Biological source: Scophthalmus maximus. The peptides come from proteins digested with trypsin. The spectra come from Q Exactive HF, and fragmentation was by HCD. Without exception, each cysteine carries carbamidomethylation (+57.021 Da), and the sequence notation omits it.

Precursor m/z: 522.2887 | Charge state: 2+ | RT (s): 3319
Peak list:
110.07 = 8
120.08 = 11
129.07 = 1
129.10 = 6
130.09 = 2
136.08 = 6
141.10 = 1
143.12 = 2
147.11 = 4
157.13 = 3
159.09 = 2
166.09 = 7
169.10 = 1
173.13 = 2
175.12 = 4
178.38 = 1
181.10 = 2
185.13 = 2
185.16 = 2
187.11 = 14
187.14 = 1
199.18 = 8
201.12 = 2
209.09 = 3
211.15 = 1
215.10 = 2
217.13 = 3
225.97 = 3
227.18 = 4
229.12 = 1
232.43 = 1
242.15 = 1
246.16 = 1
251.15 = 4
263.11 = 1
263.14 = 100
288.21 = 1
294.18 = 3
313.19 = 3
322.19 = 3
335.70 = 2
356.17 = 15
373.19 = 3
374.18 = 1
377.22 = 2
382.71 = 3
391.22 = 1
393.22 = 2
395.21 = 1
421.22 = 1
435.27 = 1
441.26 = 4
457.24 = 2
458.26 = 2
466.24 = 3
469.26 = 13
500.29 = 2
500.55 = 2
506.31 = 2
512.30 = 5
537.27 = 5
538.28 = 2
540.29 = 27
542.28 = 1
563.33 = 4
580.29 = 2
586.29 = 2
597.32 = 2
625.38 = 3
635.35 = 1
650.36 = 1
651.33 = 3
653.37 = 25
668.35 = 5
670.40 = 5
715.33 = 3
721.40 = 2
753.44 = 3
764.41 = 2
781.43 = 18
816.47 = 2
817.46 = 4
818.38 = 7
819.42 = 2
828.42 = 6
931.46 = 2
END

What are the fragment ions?
166.09,y1
263.14,y2
356.17,b3
469.26,b4
540.29,b5
653.37,b6
781.43,b7
391.22,b7^2
373.19,y3-H2O
764.41,b7-NH3
382.71,b7-NH3^2
441.26,a4
512.30,a5
625.38,a6
753.44,a7
157.13,internal LA-CO
185.13,internal LA
242.15,internal IQ
251.15,internal HL
322.19,internal AHL
393.22,internal AHLA
435.27,internal HLAI
110.07,immonium H
120.08,immonium F

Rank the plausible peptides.
FAHLAIQPF
Estimated confidence: very high, 99%
Competing matches: none in contention

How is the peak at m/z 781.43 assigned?
The peak at m/z 781.43 is b7: the first 7 residues (FAHLAIQ), charge 1+.